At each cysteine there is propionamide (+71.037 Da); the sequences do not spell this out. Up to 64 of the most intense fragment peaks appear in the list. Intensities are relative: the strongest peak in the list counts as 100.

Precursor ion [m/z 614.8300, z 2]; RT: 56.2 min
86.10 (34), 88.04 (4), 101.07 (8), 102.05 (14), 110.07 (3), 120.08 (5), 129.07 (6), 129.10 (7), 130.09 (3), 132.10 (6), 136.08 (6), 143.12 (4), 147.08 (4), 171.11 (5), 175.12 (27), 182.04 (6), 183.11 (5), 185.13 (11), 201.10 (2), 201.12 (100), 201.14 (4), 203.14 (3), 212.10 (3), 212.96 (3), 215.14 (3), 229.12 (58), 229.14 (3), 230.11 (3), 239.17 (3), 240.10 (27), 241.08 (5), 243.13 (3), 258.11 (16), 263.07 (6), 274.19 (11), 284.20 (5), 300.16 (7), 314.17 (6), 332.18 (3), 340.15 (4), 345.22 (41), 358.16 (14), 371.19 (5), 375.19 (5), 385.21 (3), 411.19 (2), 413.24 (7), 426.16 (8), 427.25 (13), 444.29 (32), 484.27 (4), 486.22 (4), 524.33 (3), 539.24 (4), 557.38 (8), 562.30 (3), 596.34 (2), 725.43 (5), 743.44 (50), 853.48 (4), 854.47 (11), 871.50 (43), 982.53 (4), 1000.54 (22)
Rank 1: DLEQEGLVAVR (99%)
Modifications: none; Theoretical neutral mass: 1227.6459 Da; Error: -0.4 ppm; Matched intensity: 80%; Bond coverage: 8 of 10; Protein's organism: Bos taurus; Measured neutral mass: 1227.645 Da; Order not fixed by the main ion series: D1-L2, E5-G6
Peak identities: 175.12 is y1, 274.19 is y2, 345.22 is y3, 444.29 is y4, 557.38 is y5, 743.44 is y7, 871.50 is y8, 1000.54 is y9, 229.12 is b2, 358.16 is b3, 486.22 is b4, 725.43 is y7-18, 854.47 is y8-17, 427.25 is y8-18^2, 982.53 is y9-18, 340.15 is b3-18, 88.04 is a1, 201.12 is a2, 143.12 is GL-28 internal, 171.11 is GL internal, 215.14 is LE-28 internal, 230.11 is EQ-28 internal, 240.10 is EQ-18 internal, 243.13 is LE internal, 258.11 is EQ internal, 284.20 is LVA internal, 300.16 is EGL internal, 371.19 is LEQ internal, 86.10 is immonium L/I, 101.07 is immonium Q, 102.05 is immonium E

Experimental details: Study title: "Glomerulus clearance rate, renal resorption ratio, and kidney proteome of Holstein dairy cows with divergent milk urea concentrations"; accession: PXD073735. Biological source: Bos taurus. The sample: strain: German Holstein; material: kidney cortex and medulla; medium: total mixed ration, 15% crude protein. The enzyme used for digestion was trypsin. Instrument = Q Exactive HF.